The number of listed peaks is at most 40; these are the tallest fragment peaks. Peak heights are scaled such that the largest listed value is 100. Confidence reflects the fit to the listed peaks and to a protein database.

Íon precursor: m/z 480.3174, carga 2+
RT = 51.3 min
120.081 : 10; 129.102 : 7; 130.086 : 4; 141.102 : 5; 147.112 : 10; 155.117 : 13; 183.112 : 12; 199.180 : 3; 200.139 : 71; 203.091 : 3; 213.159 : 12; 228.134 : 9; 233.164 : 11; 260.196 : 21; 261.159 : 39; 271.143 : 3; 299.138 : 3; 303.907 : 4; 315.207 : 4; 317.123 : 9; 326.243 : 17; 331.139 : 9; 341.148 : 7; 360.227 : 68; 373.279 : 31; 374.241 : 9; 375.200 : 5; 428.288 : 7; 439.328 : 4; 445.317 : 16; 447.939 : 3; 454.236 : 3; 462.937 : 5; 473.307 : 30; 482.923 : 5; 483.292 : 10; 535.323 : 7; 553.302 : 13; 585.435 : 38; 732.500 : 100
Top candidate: NIFLVLIK (confidence 95%)
Modified residues: none
Calculated monoisotopic mass: 958.6215 Da
Intensity explained: 77%
Bond coverage: 5 of 7
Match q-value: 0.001
Source protein: CS domain-containing protein (PPAR00522_LOCUS16429, A0A7S0VIB2)
Stretches of unproven order: N1-I2, L4-V5
Ions assigned:
120.081 : 10 "imm(F)"; 129.102 : 7 "y1-H2O"; 130.086 : 4 "y1-NH3"; 141.102 : 5 "?"; 147.112 : 10 "y1"; 155.117 : 13 "?"; 183.112 : 12 "?"; 199.180 : 3 "?"; 200.139 : 71 "a2"; 203.091 : 3 "?"; 213.159 : 12 "int LV"; 228.134 : 9 "b2"; 233.164 : 11 "int IF-CO"; 260.196 : 21 "y2"; 261.159 : 39 "int IF"; 271.143 : 3 "?"; 299.138 : 3 "?"; 303.907 : 4 "?"; 315.207 : 4 "?"; 317.123 : 9 "?"; 326.243 : 17 "int LVL"; 331.139 : 9 "?"; 341.148 : 7 "?"; 360.227 : 68 "int FLV"; 373.279 : 31 "y3"; 374.241 : 9 "int IFL"; 375.200 : 5 "b3"; 428.288 : 7 "?"; 439.328 : 4 "int LVLI"; 445.317 : 16 "?"; 447.939 : 3 "?"; 454.236 : 3 "?"; 462.937 : 5 "?"; 473.307 : 30 "int IFLV"; 482.923 : 5 "?"; 483.292 : 10 "?"; 535.323 : 7 "?"; 553.302 : 13 "?"; 585.435 : 38 "y5"; 732.500 : 100 "y6"

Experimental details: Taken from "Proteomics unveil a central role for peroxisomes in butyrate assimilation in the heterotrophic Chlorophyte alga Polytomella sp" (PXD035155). The sample derives from Polytomella sp. SAG 198.80. Recorded for this sample: strain: SAG 198.80; material: cells; medium: HAP medium with acetate (1 gC/L); time: exponential growth phase. Proteins were subjected to digestion with trypsin. Mass spectrometer used: Q Exactive HF.